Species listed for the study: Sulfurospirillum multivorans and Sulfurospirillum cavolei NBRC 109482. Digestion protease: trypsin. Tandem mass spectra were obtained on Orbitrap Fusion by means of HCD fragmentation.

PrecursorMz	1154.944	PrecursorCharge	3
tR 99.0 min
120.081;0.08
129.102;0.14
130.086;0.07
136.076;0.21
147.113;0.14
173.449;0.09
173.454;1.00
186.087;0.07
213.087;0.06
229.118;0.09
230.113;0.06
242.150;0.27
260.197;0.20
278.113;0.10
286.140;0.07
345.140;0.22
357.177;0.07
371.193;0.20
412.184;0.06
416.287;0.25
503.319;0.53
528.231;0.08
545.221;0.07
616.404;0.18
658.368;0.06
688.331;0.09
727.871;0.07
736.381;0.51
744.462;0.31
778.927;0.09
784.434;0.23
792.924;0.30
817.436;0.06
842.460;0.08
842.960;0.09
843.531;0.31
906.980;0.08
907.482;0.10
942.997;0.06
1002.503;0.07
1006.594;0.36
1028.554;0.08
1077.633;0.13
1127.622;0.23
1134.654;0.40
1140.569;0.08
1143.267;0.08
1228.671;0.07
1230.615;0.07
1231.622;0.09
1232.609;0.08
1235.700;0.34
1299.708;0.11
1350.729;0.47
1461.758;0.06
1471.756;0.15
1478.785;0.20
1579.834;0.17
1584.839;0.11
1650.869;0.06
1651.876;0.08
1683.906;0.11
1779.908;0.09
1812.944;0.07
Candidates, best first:
  LQEVTGRPFVTAGDLVEATQDTGAYVQISGVLK (99%)
Mods: none
Neutral mass: 3461.810 Da
Residues whose order the peaks leave open: L1-Q2, V4-R7, P8-F9, G13-D14, G30-V31
Assigned peaks:
120.081;0.08 imm. F
129.102;0.14 y(1)-H2O
130.086;0.07 y(1)-NH3
136.076;0.21 imm. Y
147.113;0.14 y(1)
173.449;0.09 n/a
173.454;1.00 n/a
186.087;0.07 n/a
213.087;0.06 n/a
229.118;0.09 int. EV
230.113;0.06 int. TQ
242.150;0.27 b(2)
260.197;0.20 y(2)
278.113;0.10 n/a
286.140;0.07 int. GDL
345.140;0.22 int. TQD
357.177;0.07 int. QEV
371.193;0.20 b(3)
412.184;0.06 n/a
416.287;0.25 y(4)
503.319;0.53 y(5)
528.231;0.08 n/a
545.221;0.07 n/a
616.404;0.18 y(6)
658.368;0.06 n/a
688.331;0.09 n/a
727.871;0.07 b(14)-NH3²⁺
736.381;0.51 b(14)²⁺
744.462;0.31 y(7)
778.927;0.09 n/a
784.434;0.23 b(7)
792.924;0.30 b(15)²⁺
817.436;0.06 n/a
842.460;0.08 b(16)²⁺
842.960;0.09 b(16)²⁺+i
843.531;0.31 y(8)
906.980;0.08 b(17)²⁺
907.482;0.10 b(17)²⁺+i
942.997;0.06 n/a
1002.503;0.07 n/a
1006.594;0.36 y(9)
1028.554;0.08 b(9)
1077.633;0.13 y(10)
1127.622;0.23 b(10)
1134.654;0.40 y(11)
1140.569;0.08 n/a
1143.267;0.08 n/a
1228.671;0.07 b(11)
1230.615;0.07 n/a
1231.622;0.09 n/a
1232.609;0.08 n/a
1235.700;0.34 y(12)
1299.708;0.11 b(12)
1350.729;0.47 y(13)
1461.758;0.06 y(14)-NH3
1471.756;0.15 b(14)
1478.785;0.20 y(14)
1579.834;0.17 y(15)
1584.839;0.11 b(15)
1650.869;0.06 y(16)
1651.876;0.08 y(16)+i
1683.906;0.11 b(16)
1779.908;0.09 y(17)
1812.944;0.07 b(17)